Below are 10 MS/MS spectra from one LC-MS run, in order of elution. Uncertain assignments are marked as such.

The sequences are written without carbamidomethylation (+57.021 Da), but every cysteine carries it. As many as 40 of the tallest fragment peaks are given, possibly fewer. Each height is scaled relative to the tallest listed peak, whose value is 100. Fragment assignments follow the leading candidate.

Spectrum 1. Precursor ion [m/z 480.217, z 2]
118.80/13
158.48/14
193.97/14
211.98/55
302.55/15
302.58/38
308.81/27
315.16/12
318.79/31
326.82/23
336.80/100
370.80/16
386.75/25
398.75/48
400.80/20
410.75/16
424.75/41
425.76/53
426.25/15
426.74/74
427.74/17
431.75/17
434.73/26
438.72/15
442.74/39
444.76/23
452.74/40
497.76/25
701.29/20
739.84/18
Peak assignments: none
ID: none found
Neutral mass: 958.419 Da

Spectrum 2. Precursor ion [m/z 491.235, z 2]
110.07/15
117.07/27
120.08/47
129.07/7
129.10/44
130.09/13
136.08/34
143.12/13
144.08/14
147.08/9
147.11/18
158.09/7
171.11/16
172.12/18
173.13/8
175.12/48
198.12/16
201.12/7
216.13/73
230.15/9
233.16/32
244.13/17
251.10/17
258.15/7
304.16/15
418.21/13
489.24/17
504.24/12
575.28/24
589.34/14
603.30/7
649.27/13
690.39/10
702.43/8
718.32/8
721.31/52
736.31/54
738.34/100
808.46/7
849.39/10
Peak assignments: 175.12 y1 +R; 721.31 y6; 158.09 y1-NH3; 233.16 a2; 120.08 Imm-F
ID: FISTENDR (low, 45%); something unlisted (low, 55%)
Neutral mass: 980.455 Da

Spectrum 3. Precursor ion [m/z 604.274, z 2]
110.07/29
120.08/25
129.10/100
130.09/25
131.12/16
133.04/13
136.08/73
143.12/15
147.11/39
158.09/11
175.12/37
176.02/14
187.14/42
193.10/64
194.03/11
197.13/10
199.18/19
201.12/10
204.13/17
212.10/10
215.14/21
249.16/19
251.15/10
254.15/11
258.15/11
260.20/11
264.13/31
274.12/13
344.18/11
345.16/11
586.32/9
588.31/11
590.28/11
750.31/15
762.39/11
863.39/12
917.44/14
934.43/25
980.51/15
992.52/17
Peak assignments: 147.11 y1 +K; 590.28 y6; 750.31 y7 +C; 863.39 y8 +L; 934.43 y9 +A; 274.12 b2 +LC; 345.16 b3 +A; 129.10 y1-H2O; 130.09 y1-NH3; 344.18 y3-NH3; 133.04 Imm-C(cam)
ID: LCALCGGDVDK (high, 85%); something unlisted (very low, 15%)
Source protein: Transferrin-like domain-containing protein (GEV33_008718, A0A8J6LC27) | Residues: 836-846 | Organism: Tenebrio molitor | Neutral mass: 1206.533 Da

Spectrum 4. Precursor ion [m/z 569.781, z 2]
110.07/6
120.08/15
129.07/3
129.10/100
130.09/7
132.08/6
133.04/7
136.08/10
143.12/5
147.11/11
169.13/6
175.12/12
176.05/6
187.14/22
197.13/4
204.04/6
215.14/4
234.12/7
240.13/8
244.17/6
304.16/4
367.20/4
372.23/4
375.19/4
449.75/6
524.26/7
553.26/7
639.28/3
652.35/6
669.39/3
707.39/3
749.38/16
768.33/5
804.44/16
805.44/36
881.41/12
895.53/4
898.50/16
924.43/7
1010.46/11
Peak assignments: 175.12 y1 +R; 524.26 y3 +WY; 639.28 y4 +D; 768.33 y5 +E; 881.41 y6 +L; 1010.46 y7 +E; 240.13 b2-H2O; 136.08 Imm-Y
ID: KELEDWYR (very high, 98%)
Source protein: Clathrin light chain (GEV33_002306, A0A8J6HTK9) | Residues: 134-141 | Organism: Tenebrio molitor | Neutral mass: 1137.547 Da

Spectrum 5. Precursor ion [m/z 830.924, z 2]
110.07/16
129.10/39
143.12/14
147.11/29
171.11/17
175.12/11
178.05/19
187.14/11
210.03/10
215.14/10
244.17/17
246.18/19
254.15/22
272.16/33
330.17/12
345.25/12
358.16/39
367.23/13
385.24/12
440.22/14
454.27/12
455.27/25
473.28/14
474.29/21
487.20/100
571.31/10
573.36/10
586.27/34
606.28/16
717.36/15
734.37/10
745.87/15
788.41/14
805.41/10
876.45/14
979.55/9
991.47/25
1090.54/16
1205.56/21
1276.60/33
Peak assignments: none
ID: unassigned
Neutral mass: 1659.833 Da

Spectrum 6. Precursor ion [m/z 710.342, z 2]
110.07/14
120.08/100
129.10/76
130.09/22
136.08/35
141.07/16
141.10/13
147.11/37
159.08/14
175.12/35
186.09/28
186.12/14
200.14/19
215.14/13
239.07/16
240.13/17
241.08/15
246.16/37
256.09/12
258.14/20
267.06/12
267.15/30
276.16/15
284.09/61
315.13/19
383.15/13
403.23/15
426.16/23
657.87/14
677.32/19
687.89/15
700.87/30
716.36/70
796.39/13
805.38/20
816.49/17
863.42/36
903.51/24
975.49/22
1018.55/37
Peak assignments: 147.11 y1 +K; 403.23 y4 +AQG; 716.36 y7 +PTD; 863.42 y8 +F; 129.10 y1-H2O; 130.09 y1-NH3; 186.12 y2-H2O; 241.08 b2-H2O; 426.16 b4-H2O; 315.13 internal-EGQ; 120.08 Imm-F
ID: EEGQLFPTDAQGK (high, 90%)
Source protein: NADP-dependent oxidoreductase domain-containing protein (GEV33_014434, A0A8J6L1S0) | Residues: 120-132 | Organism: Tenebrio molitor | Neutral mass: 1418.669 Da

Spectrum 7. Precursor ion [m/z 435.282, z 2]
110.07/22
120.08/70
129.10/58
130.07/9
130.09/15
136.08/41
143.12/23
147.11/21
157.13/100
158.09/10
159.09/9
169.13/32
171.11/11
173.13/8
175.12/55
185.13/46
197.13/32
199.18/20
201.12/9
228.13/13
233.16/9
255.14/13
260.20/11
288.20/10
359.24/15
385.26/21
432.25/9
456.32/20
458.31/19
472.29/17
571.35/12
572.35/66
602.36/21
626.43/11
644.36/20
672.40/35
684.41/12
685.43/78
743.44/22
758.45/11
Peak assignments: 175.12 y1 +R; 359.24 y3 +LA; 458.31 y4 +V; 572.35 y5 +N; 685.43 y6 +I; 185.13 b2 +AI; 158.09 y1-NH3; 157.13 a2
ID: AIINVLAR (high, 90%)
Source protein: Annexin (GEV33_004795, A0A8J6HML5) | Residues: 230-237 | Organism: Tenebrio molitor | Neutral mass: 868.549 Da

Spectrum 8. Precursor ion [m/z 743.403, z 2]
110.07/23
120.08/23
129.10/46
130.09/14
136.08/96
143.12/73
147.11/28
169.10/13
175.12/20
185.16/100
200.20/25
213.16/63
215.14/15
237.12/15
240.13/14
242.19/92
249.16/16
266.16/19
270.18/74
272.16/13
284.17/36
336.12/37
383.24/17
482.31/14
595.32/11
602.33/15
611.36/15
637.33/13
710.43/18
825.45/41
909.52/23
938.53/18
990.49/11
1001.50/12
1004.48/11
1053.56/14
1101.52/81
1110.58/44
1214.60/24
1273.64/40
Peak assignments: none
ID: unidentified
Neutral mass: 1484.791 Da

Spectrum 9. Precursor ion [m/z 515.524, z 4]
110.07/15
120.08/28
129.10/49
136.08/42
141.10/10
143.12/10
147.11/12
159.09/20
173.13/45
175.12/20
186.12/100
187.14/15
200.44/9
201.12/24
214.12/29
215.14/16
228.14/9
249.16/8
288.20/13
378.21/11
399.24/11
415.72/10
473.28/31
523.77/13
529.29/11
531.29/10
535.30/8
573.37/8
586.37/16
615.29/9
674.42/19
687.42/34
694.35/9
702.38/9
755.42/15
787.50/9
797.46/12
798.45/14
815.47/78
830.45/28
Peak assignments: 147.11 y1 +K; 529.29 y5; 523.77 b10 2+; 129.10 y1-H2O; 186.12 y2-H2O; 110.07 Imm-H; 159.09 Imm-W
ID: HLSHISISNGLAWNPDLGK (low, 50%); something unlisted (low, 50%)
Neutral mass: 2058.067 Da

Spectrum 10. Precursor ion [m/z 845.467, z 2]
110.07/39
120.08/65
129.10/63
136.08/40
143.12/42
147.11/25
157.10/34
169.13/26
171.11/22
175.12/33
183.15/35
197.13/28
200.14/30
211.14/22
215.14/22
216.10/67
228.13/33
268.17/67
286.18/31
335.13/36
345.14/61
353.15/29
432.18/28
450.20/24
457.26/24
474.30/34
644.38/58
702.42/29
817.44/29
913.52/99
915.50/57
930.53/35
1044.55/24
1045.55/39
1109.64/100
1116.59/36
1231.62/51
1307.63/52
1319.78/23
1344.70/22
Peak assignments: 147.11 y1 +K; 644.38 y5; 913.52 y8 +PTA; 457.26 y8 2+; 1109.64 y10 +PV; 1319.78 y12 +PL; 129.10 y1-H2O; 353.15 b4-H2O; 450.20 b5-H2O
ID: EGPSPLPVPTAPWTLK (high, 90%)
Source protein: WH2 domain-containing protein (GEV33_013698, A0A8J6L2D7) | Residues: 1117-1132 | Organism: Tenebrio molitor | Neutral mass: 1688.919 Da

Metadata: The specimen is from Tenebrio molitor. Peptides were produced with trypsin as the protease. The measurements used Q Exactive HF as the mass spectrometer and HCD for fragmentation.